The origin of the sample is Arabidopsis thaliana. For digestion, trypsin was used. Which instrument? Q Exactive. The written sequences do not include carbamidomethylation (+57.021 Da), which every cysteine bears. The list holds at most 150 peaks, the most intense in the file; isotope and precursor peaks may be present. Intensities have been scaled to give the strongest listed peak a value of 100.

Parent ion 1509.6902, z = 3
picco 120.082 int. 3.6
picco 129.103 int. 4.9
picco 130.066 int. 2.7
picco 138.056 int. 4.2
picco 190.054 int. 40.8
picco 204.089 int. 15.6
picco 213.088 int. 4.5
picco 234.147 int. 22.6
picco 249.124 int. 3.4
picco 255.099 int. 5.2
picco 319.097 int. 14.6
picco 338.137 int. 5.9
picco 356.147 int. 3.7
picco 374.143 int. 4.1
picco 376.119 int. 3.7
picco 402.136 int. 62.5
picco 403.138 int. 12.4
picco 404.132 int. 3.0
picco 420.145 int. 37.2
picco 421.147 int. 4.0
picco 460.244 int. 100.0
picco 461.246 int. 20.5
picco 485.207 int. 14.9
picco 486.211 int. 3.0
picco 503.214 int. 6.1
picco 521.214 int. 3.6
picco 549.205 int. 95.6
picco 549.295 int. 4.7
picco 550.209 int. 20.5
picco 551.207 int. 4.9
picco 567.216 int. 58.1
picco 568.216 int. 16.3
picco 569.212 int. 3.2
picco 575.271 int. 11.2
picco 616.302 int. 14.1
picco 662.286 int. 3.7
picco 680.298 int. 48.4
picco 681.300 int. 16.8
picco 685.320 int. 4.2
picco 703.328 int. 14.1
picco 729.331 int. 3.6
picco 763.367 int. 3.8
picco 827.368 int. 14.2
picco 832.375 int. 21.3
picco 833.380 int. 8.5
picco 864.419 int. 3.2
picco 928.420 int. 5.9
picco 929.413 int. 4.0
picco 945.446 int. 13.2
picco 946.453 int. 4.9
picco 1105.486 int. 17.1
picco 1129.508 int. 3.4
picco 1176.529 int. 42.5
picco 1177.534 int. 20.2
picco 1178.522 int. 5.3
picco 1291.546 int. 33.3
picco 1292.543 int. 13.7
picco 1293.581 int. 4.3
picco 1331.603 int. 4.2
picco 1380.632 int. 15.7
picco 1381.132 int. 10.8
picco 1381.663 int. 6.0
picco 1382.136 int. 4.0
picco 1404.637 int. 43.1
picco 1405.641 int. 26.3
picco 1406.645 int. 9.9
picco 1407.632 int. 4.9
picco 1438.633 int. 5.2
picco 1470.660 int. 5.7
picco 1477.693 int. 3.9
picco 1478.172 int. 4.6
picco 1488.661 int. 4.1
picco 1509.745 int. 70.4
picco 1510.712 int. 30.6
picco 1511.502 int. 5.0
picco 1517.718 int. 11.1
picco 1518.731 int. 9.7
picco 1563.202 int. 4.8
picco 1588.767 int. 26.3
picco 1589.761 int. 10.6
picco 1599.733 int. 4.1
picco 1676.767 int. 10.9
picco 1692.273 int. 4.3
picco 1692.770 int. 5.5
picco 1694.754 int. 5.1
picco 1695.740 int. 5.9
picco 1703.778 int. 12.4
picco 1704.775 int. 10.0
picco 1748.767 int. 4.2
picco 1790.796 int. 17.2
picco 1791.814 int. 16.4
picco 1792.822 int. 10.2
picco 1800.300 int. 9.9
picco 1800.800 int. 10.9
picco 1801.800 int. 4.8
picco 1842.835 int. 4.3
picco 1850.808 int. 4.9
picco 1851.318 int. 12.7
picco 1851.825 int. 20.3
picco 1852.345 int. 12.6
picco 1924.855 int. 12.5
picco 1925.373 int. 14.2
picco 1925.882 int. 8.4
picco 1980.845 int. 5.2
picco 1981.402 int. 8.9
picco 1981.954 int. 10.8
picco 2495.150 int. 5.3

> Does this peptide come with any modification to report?
Yes: acetylation on the N-terminus and oxidation on M1.

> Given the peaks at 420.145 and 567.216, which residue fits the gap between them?
Subtraction gives 147.071, which matches the residue mass of phenylalanine (F) (147.068).

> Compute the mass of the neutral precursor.
Computed: 4526.049 Da. Method: (m/z − 1.00728) × 3.

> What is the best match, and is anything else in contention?
* (ac)-M(ox)ETFLFTSESVNEGHPDKLCDQISDAILDACLEQDPESK (0.99)

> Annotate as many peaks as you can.
120.082: immonium F, 129.103: y1-H2O, 190.054: b1, 213.088: internal PD, 234.147: y2, 249.124: internal TF, 255.099: b2-CH4SO, 319.097: b2, 356.147: b3-CH4SO, 402.136: b3-H2O, 403.138: b3-H2O M+1, 420.145: b3, 421.147: b3 M+1, 460.244: y4, 461.246: y4 M+1, 503.214: b4-CH4SO, 549.205: b4-H2O, 550.209: b4-H2O M+1, 551.207: b4-H2O M+2, 567.216: b4, 568.216: b4 M+1, 575.271: y5, 616.302: b5-CH4SO, 662.286: b5-H2O, 680.298: b5, 681.300: b5 M+1, 685.320: y6-H2O, 703.328: y6, 729.331: internal PDKLCD, 763.367: b6-CH4SO, 827.368: b6, 832.375: y7, 833.380: y7 M+1, 864.419: b7-CH4SO, 928.420: b7, 945.446: y8, 946.453: y8 M+1, 1105.486: y9, 1176.529: y10, 1177.534: y10 M+1, 1291.546: y11, 1292.543: y11 M+1, 1380.632: y24 2+, 1381.132: y24 2+ M+1, 1404.637: y12, 1405.641: y12 M+1, 1406.645: y12 M+2, 1477.693: y26 2+, 1517.718: y13, 1518.731: y13 M+1, 1588.767: y14, 1589.761: y14 M+1, 1692.273: y30 2+, 1692.770: y30 2+ M+1, 1703.778: y15, 1704.775: y15 M+1, 1790.796: y16, 1791.814: y16 M+1, 1792.822: y16 M+2, 1800.300: y32 2+, 1800.800: y32 2+ M+1, 1850.808: y33 2+, 1851.318: y33 2+ M+1, 1851.825: y33 2+ M+2

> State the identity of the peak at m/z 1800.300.
At m/z 1800.300 the ion is y32 2+, which denotes the last 32 residues (SESVNEGHPDKLCDQISDAILDACLEQDPESK), charge 2+.